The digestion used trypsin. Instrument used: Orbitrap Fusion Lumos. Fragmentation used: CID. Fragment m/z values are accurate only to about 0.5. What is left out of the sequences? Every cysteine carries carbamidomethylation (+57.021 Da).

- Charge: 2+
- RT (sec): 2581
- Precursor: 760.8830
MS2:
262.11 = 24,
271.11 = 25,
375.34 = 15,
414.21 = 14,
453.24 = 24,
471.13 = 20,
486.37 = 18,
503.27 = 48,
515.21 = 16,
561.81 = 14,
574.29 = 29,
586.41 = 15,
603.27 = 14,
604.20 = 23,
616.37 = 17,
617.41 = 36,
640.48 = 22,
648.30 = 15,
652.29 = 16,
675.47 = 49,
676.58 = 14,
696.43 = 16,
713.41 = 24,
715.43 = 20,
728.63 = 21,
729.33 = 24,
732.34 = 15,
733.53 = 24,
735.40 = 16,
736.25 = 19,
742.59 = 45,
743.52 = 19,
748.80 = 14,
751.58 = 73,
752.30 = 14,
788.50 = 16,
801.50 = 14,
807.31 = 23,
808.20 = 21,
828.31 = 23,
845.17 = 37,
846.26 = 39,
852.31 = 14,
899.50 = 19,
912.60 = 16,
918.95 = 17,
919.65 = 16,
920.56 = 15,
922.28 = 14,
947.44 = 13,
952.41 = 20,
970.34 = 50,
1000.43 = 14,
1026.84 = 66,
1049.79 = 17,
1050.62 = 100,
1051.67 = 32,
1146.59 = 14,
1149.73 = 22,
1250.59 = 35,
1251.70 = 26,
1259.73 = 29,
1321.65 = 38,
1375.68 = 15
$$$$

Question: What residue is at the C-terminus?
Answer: The residue is lysine (K).

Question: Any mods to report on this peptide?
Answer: Yes. Reportable: oxidation on M7.

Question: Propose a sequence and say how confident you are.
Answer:
  AQATVDM[+15.9949]LTAQIDK [99%]

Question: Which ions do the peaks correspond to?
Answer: 262.11 [y2+]; 375.34 [y3+]; 503.27 [y4+]; 574.29 [y5+]; 675.47 [y6+]; 788.50 [y7+]; 1050.62 [y9+]; 1250.59 [y11+]; 1321.65 [y12+]; 271.11 [b3+]; 471.13 [b5+]; 586.41 [b6+]; 846.26 [b8+]; 947.44 [b9+]; 1146.59 [b11+]; 1259.73 [b12+]; 453.24 [b5-H2O+]; 828.31 [b8-H2O+]; 1000.43 [b10-H2O+]; 751.58 [precursor-H2O++]; 676.58 [y6+ isotope]; 1051.67 [y9+ isotope]; 1251.70 [y11+ isotope]

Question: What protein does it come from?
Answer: DNA repair protein (L860_11755, A0A9X5LT05), residues 358 to 371 (shared; other genes: 2).

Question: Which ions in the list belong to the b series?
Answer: b3, b5, b6, b8, b9, b11 and b12.

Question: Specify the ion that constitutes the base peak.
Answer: m/z 1050.62, ion y9+, the last 9 residues (DMLTAQIDK), charge 1+.